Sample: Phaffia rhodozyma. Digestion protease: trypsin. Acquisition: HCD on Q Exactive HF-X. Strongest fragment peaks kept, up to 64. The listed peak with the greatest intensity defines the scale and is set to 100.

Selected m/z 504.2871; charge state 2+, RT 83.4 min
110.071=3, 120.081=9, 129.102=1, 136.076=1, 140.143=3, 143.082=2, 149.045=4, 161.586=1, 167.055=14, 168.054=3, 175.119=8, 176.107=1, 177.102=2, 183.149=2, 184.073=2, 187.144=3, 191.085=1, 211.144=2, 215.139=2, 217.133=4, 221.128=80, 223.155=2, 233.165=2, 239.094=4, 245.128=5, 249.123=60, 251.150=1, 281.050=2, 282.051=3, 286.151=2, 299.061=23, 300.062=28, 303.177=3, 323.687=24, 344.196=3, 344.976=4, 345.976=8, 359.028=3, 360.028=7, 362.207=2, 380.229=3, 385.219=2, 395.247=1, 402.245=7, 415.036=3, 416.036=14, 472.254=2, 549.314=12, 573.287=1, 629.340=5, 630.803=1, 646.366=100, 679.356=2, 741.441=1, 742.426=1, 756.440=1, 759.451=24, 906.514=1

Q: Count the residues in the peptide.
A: 8 residues.

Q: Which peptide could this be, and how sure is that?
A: TFLPFVQR
Reliability: confident, 99%

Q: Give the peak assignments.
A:
646.366 → y5
221.128 → a2
249.123 → b2
323.687 → y5^2
759.451 → y6
549.314 → y4
120.081 → imm F
175.119 → y1
402.245 → y3
245.128 → int(PF)
629.340 → y5-NH3
217.133 → int(PF-CO)
344.196 → b3-H2O
380.229 → y6^2
303.177 → y2
286.151 → y2-NH3
362.207 → b3
211.144 → int(LP)
183.149 → int(LP-CO)
385.219 → y3-NH3
472.254 → int(PFVQ)
742.426 → y6-NH3
906.514 → y7

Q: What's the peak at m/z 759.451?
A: m/z 759.451 represents y6, namely the last 6 residues (LPFVQR), charge 1+.

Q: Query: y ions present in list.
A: y1, y2, y3, y4, y5, y6 and y7.

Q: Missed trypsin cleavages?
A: None.

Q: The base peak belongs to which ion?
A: m/z 646.366 is identified as y5, representing the last 5 residues (PFVQR), charge 1+.